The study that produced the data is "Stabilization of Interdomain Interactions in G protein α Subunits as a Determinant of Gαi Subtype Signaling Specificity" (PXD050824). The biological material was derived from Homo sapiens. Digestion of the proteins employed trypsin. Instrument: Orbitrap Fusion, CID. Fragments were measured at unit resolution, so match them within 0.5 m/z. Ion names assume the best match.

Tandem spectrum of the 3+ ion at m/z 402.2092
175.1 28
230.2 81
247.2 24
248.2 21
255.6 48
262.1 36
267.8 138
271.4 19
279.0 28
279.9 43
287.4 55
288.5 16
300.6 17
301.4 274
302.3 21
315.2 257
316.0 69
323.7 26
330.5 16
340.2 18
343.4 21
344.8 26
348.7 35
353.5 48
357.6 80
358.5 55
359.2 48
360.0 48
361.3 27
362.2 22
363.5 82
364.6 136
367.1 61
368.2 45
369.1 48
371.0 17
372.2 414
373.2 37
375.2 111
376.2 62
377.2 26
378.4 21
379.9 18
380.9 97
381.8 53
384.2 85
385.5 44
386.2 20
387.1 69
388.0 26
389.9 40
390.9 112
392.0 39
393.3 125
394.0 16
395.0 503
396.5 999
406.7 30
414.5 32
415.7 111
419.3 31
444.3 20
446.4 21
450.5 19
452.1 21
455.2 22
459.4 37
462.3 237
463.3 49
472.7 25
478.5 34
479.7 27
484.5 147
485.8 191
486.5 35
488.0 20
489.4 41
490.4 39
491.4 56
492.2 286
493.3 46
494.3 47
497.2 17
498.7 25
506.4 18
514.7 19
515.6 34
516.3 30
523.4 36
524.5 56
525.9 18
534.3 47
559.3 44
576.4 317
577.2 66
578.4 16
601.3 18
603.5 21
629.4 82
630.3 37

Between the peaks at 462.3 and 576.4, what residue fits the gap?
A difference of 114.1 is observed; it matches asparagine (N), residue mass 114.0.

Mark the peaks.
175.1 [y1], 375.2 [y3], 462.3 [y4], 576.4 [y5], 492.2 [b2], 629.4 [b3], 315.2 [b3^2], 372.2 [b4^2], 415.7 [b5^2], 396.5 [precursor-H2O^3], 463.3 [y4 13C], 493.3 [b2 13C], 577.2 [y5 13C], 630.3 [b3 13C]

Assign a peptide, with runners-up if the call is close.
[+229.1629]-MMHNSLSR
Chance of being right: 0.99
Other possibilities: nothing close